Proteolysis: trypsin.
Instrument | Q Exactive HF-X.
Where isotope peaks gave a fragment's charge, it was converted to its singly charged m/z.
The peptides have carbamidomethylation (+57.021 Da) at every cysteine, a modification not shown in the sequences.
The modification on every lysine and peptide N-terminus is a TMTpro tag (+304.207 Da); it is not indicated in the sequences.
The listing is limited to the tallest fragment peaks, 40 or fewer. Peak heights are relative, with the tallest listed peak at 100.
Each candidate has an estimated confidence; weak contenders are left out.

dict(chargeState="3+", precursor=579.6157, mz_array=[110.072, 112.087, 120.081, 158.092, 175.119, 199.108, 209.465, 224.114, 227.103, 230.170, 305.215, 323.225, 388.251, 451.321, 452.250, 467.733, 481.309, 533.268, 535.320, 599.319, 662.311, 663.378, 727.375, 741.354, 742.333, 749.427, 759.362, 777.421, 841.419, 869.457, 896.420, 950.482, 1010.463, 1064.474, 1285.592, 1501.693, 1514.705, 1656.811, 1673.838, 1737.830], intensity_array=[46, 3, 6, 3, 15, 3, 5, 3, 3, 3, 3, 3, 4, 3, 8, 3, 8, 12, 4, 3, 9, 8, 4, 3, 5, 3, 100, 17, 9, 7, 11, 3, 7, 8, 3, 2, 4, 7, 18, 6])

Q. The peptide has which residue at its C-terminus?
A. R, arginine.

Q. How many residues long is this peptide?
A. Its length is 11 residues.

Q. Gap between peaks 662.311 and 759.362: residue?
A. The gap comes to 97.051. The residue that fits is proline (P), residue mass 97.053.

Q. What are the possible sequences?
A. M[Oxidation]FQNHPETQER, 99%

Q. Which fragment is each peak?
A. 175.119 = y1, 533.268 = y4, 662.311 = y5, 759.362 = y6, 896.420 = y7, 1010.463 = y8, 1285.592 = y10, 452.250 = b1, 599.319 = b2, 727.375 = b3, 841.419 = b4, 158.092 = y1-17, 741.354 = y6-18, 742.333 = y6-17, 535.320 = b2-64, 663.378 = b3-64, 777.421 = b4-64, 199.108 = PE-28 internal, 227.103 = PE internal, 110.072 = H immonium, 112.087 = R-17 immonium, 120.081 = F immonium, 305.215 = tag ion

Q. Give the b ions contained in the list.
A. b1, b2, b3 and b4.